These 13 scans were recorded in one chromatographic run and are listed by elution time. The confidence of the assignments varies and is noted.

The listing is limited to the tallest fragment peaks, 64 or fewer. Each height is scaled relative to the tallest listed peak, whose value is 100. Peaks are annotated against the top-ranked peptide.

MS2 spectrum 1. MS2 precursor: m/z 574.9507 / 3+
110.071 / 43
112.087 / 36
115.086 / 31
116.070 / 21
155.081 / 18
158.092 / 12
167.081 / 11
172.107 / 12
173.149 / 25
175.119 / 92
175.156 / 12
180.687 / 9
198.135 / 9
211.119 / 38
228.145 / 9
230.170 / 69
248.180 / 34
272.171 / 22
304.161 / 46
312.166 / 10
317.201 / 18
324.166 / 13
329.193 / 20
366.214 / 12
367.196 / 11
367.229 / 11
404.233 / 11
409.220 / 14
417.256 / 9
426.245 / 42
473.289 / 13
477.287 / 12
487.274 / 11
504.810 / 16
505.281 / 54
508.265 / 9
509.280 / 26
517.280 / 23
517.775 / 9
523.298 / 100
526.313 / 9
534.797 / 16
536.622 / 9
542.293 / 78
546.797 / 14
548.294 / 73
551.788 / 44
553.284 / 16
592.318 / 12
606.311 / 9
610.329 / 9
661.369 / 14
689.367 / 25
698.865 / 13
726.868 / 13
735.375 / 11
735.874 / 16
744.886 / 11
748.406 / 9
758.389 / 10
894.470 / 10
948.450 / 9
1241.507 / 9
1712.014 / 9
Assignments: y1 (175.119) | y3 (329.193) | y4 (426.245) | y5 (523.298) | b1 (317.201) | b2 (404.233) | b3 (505.281) | b5 (689.367) | b8++ (517.280) | y1-NH3 (158.092) | y3-NH3 (312.166) | y4-NH3 (409.220) | y6-H3PO4 (592.318) | b3-H2O (487.274) | b6-H2O (758.389) | b9-H3PO4++ (551.788) | a3 (477.287) | a5 (661.369) | parent-H3PO4+++ (542.293) | internal PG (155.081) | imm(R-NH3) (112.087) | cleaved tag (230.170)
Ranking: {"[TMT6plex]-SSTPSSTRS[Phospho]PPPGR": "high", "[TMT6plex]-SSTPSS[Phospho]TRSPPPGR": "very low"}
Mods: a TMT 6/10/11-plex tag on the N-terminus and phosphorylation on S9 | Elemental formula: C65[13C]4H117N21[15N]O27P | Precursor neutral mass: 1721.830 Da | Termini: one end was not made by the enzyme

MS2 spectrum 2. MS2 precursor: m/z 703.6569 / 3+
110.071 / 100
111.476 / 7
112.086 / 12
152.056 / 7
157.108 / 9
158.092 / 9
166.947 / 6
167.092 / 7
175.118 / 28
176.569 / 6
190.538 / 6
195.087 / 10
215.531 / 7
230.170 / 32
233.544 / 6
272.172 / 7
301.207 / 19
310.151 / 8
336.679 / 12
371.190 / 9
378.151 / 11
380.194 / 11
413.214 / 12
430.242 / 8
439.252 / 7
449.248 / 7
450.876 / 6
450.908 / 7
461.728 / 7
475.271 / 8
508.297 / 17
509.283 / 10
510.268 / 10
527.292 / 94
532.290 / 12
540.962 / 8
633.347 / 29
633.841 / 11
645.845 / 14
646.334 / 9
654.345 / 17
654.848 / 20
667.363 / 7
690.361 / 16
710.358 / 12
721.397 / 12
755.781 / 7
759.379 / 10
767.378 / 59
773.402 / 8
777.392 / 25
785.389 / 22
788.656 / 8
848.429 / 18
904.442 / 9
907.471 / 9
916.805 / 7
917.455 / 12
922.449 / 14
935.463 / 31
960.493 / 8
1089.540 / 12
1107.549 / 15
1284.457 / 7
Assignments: y1 (175.118) | y4 (430.242) | y5 (527.292) | b1 (301.207) | b3 (475.271) | b4 (532.290) | b6 (690.361) | b7 (777.392) | b8 (848.429) | b9 (935.463) | b11 (1107.549) | y1-H2O (157.108) | y1-NH3 (158.092) | y4-NH3 (413.214) | y5-H2O (509.283) | y5-NH3 (510.268) | y8-H3PO4 (710.358) | y9-H3PO4 (767.378) | y10-H3PO4 (904.442) | b7-H2O (759.379) | b9-H2O (917.455) | b11-H2O (1089.540) | a9 (907.471) | internal HG-CO (167.092) | internal HG (195.087) | internal ATH (310.151) | imm(H) (110.071) | imm(R-NH3) (112.086) | cleaved tag (230.170)
Ranking: {"[TMT6plex]-ASSGTGSASATHGGGS[Phospho]PPGTR": "high", "[TMT6plex]-ASSGTGSASAT[Phospho]HGGGSPPGTR": "very low"}
Mods: a TMT 6/10/11-plex tag on the N-terminus and phosphorylation on S16 | Elemental formula: C78[13C]4H135N27[15N]O35P | Precursor neutral mass: 2107.949 Da | Termini: one end was not made by the enzyme

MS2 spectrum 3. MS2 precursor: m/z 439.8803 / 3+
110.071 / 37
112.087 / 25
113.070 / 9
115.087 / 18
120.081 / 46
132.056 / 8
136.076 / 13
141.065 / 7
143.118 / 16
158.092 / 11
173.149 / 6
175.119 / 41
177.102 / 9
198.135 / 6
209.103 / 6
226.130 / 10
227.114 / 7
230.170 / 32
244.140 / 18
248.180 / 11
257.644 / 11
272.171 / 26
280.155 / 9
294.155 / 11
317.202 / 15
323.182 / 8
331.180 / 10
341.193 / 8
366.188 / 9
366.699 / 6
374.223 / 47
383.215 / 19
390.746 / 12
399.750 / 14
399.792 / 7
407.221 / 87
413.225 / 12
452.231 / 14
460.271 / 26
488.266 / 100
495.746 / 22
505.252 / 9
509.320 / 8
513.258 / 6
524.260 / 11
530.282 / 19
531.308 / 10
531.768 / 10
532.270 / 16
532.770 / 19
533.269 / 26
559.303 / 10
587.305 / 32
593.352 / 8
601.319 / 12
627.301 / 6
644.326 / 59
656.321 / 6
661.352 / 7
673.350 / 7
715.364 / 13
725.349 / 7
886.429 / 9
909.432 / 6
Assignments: y1 (175.119) | b1 (317.202) | b2 (374.223) | b3 (488.266) | b4 (559.303) | b6 (673.350) | y1-NH3 (158.092) | y2-H3PO4 (244.140) | y6-H3PO4 (661.352) | y6-H3PO4++ (331.180) | y7-H3PO4++ (366.699) | y9-H3PO4++ (452.231) | b6-NH3 (656.321) | a3 (460.271) | a4 (531.308) | parent-H3PO4+++ (407.221) | imm(R-NH3) (112.087) | imm(F) (120.081) | cleaved tag (230.170)
Ranking: {"[TMT6plex]-SGNAGGFRS[Phospho]R": "very high"}
Mods: a TMT 6/10/11-plex tag on the N-terminus and phosphorylation on S9 | Elemental formula: C48[13C]4H86N18[15N]O19P | Precursor neutral mass: 1316.619 Da | Termini: one end was not made by the enzyme

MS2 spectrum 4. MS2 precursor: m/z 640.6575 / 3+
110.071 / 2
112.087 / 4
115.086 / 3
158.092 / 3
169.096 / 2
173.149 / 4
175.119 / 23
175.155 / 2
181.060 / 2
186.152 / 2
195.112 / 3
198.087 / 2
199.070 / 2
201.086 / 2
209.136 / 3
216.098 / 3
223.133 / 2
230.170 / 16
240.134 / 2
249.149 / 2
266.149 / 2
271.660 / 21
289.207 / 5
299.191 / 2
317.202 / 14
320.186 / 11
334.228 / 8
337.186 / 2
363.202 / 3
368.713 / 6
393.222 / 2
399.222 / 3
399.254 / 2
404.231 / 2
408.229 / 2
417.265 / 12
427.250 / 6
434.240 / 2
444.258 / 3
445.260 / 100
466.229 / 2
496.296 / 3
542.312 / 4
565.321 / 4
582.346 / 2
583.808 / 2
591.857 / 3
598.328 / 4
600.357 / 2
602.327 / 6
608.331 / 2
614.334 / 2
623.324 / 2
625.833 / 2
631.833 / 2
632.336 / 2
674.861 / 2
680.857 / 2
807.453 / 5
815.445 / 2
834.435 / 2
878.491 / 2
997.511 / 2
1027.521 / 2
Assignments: y1 (175.119) | b1 (317.202) | b2 (445.260) | b3 (542.312) | b6 (807.453) | b7 (878.491) | y1-NH3 (158.092) | y5-H3PO4 (600.357) | y7-H3PO4 (815.445) | y7-H3PO4++ (408.229) | b2-H2O (427.250) | a1 (289.207) | a2 (417.265) | internal PA (169.096) | internal PP (195.112) | internal SQ-H2O (198.087) | internal AE (201.086) | internal SQ (216.098) | internal PAA (240.134) | internal PPA (266.149) | internal PPAA (337.186) | internal PPPA (363.202) | internal PPPAA (434.240) | internal PPAAE (466.229) | imm(R-NH3) (112.087) | cleaved tag (230.170)
Ranking: {"[TMT6plex]-SQPPPAAESQSS[Phospho]LRR": "low", "[TMT6plex]-SQPPPAAESQS[Phospho]SLRR": "low", "[TMT6plex]-SQPPPAAES[Phospho]QSSLRR": "very low"}
Precursor neutral mass: 1918.951 Da

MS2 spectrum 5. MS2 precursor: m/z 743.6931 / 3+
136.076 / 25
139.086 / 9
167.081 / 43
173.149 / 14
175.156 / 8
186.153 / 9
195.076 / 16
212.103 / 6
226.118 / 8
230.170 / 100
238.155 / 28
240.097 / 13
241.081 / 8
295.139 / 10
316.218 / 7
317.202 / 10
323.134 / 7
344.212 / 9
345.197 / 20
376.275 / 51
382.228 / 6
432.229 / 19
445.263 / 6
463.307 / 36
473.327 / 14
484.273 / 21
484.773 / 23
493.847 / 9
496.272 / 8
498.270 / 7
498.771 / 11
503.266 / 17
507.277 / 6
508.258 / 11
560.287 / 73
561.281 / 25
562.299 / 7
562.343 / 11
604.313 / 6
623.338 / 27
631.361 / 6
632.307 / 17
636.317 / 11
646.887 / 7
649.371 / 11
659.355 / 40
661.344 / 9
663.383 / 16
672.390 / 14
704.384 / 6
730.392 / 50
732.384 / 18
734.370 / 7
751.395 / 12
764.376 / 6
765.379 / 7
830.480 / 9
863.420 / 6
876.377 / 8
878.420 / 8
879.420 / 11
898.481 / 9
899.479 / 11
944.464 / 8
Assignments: y1 (376.275) | y2 (463.307) | y3 (623.338) | y4 (751.395) | b1 (317.202) | b2 (445.263) | b3 (560.287) | b4 (659.355) | b5 (730.392) | y4-NH3 (734.370) | b7-H3PO4 (898.481) | a4 (631.361) | cleaved tag (230.170) | b7-H3PO4 isotope (899.479)
Ranking: {"[TMT6plex]-SQDVAVS[Phospho]PQQQQC[Carbamidomethyl]SK[TMT6plex] selected as M+1": "moderate"}
Precursor neutral mass: 2228.057 Da (M+1 peak)

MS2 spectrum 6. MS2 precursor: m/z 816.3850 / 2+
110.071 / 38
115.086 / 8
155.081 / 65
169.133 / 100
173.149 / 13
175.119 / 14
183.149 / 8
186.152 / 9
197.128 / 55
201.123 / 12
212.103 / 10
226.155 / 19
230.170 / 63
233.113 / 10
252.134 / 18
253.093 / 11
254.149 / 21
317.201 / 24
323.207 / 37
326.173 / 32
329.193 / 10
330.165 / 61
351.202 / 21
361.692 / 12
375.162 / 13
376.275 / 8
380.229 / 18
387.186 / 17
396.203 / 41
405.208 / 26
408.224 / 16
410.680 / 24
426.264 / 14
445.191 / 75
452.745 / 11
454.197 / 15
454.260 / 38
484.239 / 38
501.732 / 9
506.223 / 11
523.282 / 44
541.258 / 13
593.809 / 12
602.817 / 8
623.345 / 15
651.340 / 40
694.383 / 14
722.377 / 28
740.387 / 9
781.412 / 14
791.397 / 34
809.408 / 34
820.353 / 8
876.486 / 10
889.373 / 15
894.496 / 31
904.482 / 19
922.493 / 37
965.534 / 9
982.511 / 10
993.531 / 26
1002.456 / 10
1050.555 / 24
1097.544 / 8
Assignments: y2 (233.113) | y3 (330.165) | y4 (387.186) | y5 (484.239) | y6 (541.258) | b1 (317.201) | b2 (454.260) | b5 (820.353) | b3-H3PO4 (523.282) | b4-H3PO4 (651.340) | b5-H3PO4 (722.377) | b6-H3PO4 (809.408) | b6-H2O (889.373) | b7-H3PO4 (922.493) | b7-H2O (1002.456) | b7-H2O++ (501.732) | b8-H3PO4 (993.531) | b9-H3PO4 (1050.555) | b11-H3PO4++ (602.817) | a2 (426.264) | internal GPG (212.103) | internal PGP (252.134) | internal GPV (254.149) | internal PGPV (351.202) | imm(H) (110.071) | cleaved tag (230.170)
Ranking: {"[TMT6plex]-SHS[Phospho]QASLAGPGPVD": "very high"}
Mods: a TMT 6/10/11-plex tag on the N-terminus and phosphorylation on S3 | Elemental formula: C63[13C]4H108N18[15N]O26P | Precursor neutral mass: 1630.755 Da | Termini: one end was not made by the enzyme

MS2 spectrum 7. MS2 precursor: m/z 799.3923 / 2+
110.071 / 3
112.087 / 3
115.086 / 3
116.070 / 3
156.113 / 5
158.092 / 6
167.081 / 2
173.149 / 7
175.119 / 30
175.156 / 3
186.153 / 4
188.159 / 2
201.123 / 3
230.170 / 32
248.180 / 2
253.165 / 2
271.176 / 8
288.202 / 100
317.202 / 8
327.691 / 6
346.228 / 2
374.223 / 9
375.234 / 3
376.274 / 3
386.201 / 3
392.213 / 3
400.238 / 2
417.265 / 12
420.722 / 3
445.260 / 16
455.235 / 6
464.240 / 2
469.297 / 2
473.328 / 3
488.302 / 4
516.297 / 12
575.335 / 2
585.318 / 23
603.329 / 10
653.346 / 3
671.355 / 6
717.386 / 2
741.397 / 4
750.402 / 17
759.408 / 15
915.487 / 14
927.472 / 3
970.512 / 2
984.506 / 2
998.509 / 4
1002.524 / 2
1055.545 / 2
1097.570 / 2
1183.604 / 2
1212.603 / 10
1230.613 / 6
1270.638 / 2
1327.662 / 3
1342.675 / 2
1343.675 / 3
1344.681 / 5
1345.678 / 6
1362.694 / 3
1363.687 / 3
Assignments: y1 (175.119) | y2 (288.202) | y7 (717.386) | y9 (915.487) | b1 (317.202) | b2 (374.223) | b3 (445.260) | b4 (516.297) | y1-NH3 (158.092) | y2-NH3 (271.176) | y3-NH3 (386.201) | y10-H3PO4 (984.506) | y11-H3PO4 (1055.545) | y13-H3PO4 (1183.604) | b5-H3PO4 (585.318) | b9-H3PO4 (927.472) | b10-H3PO4 (998.509) | b11-H3PO4 (1097.570) | b12-H3PO4 (1212.603) | a2 (346.228) | a3 (417.265) | a4 (488.302) | parent-H3PO4++ (750.402) | imm(R-NH3) (112.087) | cleaved tag (230.170)
Ranking: {"[TMT6plex]-SGAAS[Phospho]PTGSAVDIR": "high"}
Mods: a TMT 6/10/11-plex tag on the N-terminus and phosphorylation on S5 | Elemental formula: C60[13C]4H110N18[15N]O26P | Precursor neutral mass: 1596.770 Da | Termini: one end was not made by the enzyme

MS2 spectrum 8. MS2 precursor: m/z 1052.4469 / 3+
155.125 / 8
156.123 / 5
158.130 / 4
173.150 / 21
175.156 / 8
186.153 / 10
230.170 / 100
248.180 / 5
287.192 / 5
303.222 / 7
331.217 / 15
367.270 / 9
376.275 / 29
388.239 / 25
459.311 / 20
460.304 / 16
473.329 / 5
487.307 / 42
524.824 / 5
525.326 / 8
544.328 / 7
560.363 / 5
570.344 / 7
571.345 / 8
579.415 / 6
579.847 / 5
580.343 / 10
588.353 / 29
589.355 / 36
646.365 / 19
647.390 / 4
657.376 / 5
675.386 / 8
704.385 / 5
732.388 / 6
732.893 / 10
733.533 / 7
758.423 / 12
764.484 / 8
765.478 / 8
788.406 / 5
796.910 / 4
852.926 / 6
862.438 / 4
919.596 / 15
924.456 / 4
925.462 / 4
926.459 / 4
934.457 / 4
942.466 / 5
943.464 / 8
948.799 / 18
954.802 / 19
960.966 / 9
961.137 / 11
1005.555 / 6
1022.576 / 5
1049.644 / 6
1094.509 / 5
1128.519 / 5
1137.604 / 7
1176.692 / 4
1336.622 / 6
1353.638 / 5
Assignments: y1 (376.275) | y2 (733.533) | y2++ (367.270) | y4 (919.596) | y4++ (460.304) | y5++ (524.824) | y6 (1176.692) | y7++ (646.365) | y9++ (732.388) | y10++ (796.910) | b1 (331.217) | b2 (388.239) | b3 (487.307) | b4 (588.353) | b5 (675.386) | y6-H2O++ (579.847) | y6-NH3++ (580.343) | y11-NH3++ (852.926) | b4-H2O (570.344) | b5-H2O (657.376) | b6-H3PO4 (758.423) | a1 (303.222) | a3 (459.311) | a4 (560.363) | a5 (647.390) | internal GEK[TMT6plex] (544.328) | cleaved tag (230.170) | y9++ isotope (732.893)
Ranking: {"[TMT6plex]-TGVTST[Phospho]S[Phospho]DS[Phospho]EEEGDDQEGEK[TMT6plex]K[TMT6plex]": "moderate", "[TMT6plex]-TGVTS[Phospho]TS[Phospho]DS[Phospho]EEEGDDQEGEK[TMT6plex]K[TMT6plex]": "very low"}
Precursor neutral mass: 3154.319 Da

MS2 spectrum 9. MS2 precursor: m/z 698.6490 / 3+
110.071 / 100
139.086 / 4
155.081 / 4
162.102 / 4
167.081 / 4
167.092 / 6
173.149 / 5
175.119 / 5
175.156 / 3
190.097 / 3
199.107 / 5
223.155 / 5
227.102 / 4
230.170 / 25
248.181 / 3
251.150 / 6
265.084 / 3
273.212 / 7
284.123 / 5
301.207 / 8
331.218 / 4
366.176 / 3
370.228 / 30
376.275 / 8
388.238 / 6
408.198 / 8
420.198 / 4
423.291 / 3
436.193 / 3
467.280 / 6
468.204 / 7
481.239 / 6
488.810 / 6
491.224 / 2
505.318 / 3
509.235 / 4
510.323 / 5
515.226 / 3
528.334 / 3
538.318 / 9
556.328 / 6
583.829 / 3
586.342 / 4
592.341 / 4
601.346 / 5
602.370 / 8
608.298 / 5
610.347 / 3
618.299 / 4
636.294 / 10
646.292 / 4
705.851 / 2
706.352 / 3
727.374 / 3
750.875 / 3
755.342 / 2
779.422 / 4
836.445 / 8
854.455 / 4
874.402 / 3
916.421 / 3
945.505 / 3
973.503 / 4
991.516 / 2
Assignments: y2 (265.084) | y4 (515.226) | b1 (301.207) | b2 (468.204) | b4 (636.294) | b2-H3PO4 (370.228) | b3-H3PO4 (467.280) | b4-H3PO4 (538.318) | b7-H3PO4 (779.422) | b8-H3PO4 (836.445) | b9-H3PO4 (973.503) | b14-H3PO4++ (705.851) | a1 (273.212) | a4 (608.298) | internal PG (155.081) | internal PE-CO (199.107) | internal HL-CO (223.155) | internal PE (227.102) | internal HL (251.150) | internal PEG (284.123) | internal HLD (366.176) | internal PGSGH (436.193) | internal PEGPGA (509.235) | imm(H) (110.071) | cleaved tag (230.170) | b14-H3PO4++ isotope (706.352)
Ranking: {"[TMT6plex]-AS[Phospho]PAPGSGHPEGPGAHLDM": "very high"}
Mods: a TMT 6/10/11-plex tag on the N-terminus and phosphorylation on S2 | Elemental formula: C83[13C]4H134N24[15N]O31PS | Precursor neutral mass: 2092.925 Da | Termini: one end was not made by the enzyme

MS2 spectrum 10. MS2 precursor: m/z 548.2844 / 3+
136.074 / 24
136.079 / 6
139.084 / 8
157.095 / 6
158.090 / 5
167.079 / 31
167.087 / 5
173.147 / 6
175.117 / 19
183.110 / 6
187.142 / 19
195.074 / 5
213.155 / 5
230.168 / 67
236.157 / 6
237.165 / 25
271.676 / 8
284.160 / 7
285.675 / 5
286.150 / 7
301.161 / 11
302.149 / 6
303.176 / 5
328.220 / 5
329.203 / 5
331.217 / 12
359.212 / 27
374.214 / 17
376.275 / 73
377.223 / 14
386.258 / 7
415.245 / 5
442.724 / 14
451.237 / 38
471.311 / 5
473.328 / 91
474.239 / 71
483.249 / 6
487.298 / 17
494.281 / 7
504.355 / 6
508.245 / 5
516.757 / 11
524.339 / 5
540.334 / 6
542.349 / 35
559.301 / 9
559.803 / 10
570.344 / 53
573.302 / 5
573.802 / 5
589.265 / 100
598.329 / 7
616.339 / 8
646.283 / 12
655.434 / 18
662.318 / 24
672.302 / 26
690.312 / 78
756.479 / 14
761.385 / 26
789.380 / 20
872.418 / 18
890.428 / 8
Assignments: y1 (376.275) | y2 (473.328) | y2++ (237.165) | b1 (359.212) | b2 (474.239) | b3 (589.265) | b4 (690.312) | b5 (789.380) | y3-H2O (542.349) | y3-H2O++ (271.676) | y4-H2O (655.434) | y4-H2O++ (328.220) | y5-H3PO4 (756.479) | b4-H2O (672.302) | b6-H3PO4 (872.418) | a1 (331.217) | a4 (662.318) | a5 (761.385) | cleaved tag (230.168)
Ranking: {"[TMT6plex]-EN[Deamidated]DTVT[Phospho]ISPK[TMT6plex]": "very low"}
Precursor neutral mass: 1641.831 Da

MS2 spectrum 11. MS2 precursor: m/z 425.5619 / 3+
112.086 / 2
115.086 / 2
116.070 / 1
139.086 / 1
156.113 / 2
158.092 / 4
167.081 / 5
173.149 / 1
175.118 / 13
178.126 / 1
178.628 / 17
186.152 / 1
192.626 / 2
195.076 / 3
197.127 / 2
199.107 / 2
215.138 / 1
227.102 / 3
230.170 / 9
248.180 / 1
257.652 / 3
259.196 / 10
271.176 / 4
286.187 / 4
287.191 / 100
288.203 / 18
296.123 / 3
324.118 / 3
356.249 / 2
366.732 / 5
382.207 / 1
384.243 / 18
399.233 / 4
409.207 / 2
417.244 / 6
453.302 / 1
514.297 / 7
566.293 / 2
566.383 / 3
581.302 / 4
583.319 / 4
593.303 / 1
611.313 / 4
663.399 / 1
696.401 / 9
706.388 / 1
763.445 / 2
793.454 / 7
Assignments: y1 (175.118) | y2 (288.203) | y3 (417.244) | y4 (514.297) | y4++ (257.652) | b1 (287.191) | b2 (384.243) | y1-NH3 (158.092) | y2-NH3 (271.176) | y3-H2O (399.233) | y5-H3PO4 (583.319) | y6-H3PO4 (696.401) | y7-H3PO4 (793.454) | b5-H3PO4 (663.399) | a1 (259.196) | a2 (356.249) | a3 (453.302) | internal PE-CO (199.107) | internal PE (227.102) | imm(R-NH3) (112.086) | cleaved tag (230.170)
Ranking: {"[TMT6plex]-GPPLS[Phospho]PEIR": "very high"}
Mods: a TMT 6/10/11-plex tag on the N-terminus and phosphorylation on S5 | Elemental formula: C51[13C]4H93N13[15N]O18P | Precursor neutral mass: 1273.664 Da | Termini: one end was not made by the enzyme

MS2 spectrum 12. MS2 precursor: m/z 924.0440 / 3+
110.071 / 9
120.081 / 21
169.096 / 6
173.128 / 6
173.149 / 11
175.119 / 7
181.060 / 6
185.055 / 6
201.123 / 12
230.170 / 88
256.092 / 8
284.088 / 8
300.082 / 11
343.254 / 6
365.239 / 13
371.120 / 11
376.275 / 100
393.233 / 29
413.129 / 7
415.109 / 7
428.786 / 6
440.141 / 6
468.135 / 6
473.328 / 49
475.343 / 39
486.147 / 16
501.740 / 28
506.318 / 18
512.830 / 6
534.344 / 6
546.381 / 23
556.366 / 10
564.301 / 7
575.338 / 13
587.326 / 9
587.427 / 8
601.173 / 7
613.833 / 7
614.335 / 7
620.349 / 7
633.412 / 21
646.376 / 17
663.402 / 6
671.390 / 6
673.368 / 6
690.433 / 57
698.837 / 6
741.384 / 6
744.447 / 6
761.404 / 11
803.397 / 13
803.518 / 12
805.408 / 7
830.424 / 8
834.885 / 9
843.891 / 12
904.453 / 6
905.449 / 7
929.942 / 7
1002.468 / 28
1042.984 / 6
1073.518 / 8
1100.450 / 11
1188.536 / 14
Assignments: y1 (376.275) | y2 (475.343) | y3 (546.381) | y4 (633.412) | y5 (690.433) | y6 (803.518) | b1 (393.233) | b2 (506.318) | b3-H3PO4 (575.338) | b4-H3PO4 (646.376) | b5-H3PO4 (761.404) | b8-H3PO4 (1100.450) | a1 (365.239) | cleaved tag (230.170)
Ranking: {"[TMT6plex]-YLS[Phospho]ADS[Phospho]GDADDS[Phospho]DADLGSAVK[TMT6plex]": "very high"}
Mods: a TMT 6/10/11-plex tag on the N-terminus, phosphorylation on S3, phosphorylation on S6, phosphorylation on S12 and a TMT 6/10/11-plex tag on K21 | Elemental formula: C100[13C]8H173N24[15N]2O52P3 | Precursor neutral mass: 2769.110 Da

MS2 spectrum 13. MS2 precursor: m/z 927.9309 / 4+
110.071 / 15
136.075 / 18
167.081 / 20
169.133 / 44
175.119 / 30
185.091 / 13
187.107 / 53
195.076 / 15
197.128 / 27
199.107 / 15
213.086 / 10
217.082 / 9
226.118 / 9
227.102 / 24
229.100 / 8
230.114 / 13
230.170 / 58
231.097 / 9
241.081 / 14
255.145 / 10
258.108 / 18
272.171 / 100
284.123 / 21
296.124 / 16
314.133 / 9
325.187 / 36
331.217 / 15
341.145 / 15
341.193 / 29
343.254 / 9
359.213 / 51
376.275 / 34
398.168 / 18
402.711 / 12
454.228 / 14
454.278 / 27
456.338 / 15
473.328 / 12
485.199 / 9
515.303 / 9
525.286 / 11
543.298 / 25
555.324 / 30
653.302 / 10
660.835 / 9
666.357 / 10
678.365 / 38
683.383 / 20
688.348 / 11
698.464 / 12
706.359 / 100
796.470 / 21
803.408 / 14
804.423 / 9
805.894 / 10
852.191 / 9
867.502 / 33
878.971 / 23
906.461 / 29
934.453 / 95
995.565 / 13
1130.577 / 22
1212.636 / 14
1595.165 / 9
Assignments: y1 (175.119) | y2 (272.171) | y5 (653.302) | b1 (359.213) | b3 (543.298) | b4 (706.359) | b5 (803.408) | b6 (934.453) | b8 (1130.577) | y2-NH3 (255.145) | y3-H3PO4 (341.193) | y4-H3PO4 (454.278) | y5-H3PO4 (555.324) | y6-H3PO4 (683.383) | y7-H3PO4 (796.470) | y8-H3PO4 (867.502) | y9-H3PO4 (995.565) | b3-H2O (525.286) | b4-H2O (688.348) | a1 (331.217) | a3 (515.303) | a4 (678.365) | a6 (906.461) | internal PS-H2O (167.081) | internal PV-CO (169.133) | internal PS (185.091) | internal PV (197.128) | internal PE-CO (199.107) | internal ET-H2O (213.086) | internal ES (217.082) | internal PE (227.102) | internal PM (229.100) | internal TQ (230.114) | internal ET (231.097) | internal QE (258.108) | internal PGE (284.123) | internal PES-H2O (296.124) | internal PES (314.133) | internal PVQ (325.187) | internal PGEN (398.168) | internal PVQE (454.228) | internal PGENS (485.199) | imm(Y) (136.075) | cleaved tag (230.170)
Ranking: {"[TMT6plex]-EPSYPMPVQETQAPESPGENSEQALQTLS[Phospho]PR selected as M+2": "very high"}
Mods: a TMT 6/10/11-plex tag on the N-terminus and phosphorylation on S29 | Elemental formula: C152[13C]4H246N40[15N]O59PS | Precursor neutral mass: 3707.694 Da (M+2 peak)

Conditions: Sample origin: Homo sapiens. Conditions of this sample: strain: HuCCT1; material: biliary tract cancer cells; extract: IMAC phosphopeptide enrichment. The digest was prepared with trypsin. Tandem mass spectra were obtained on Q Exactive.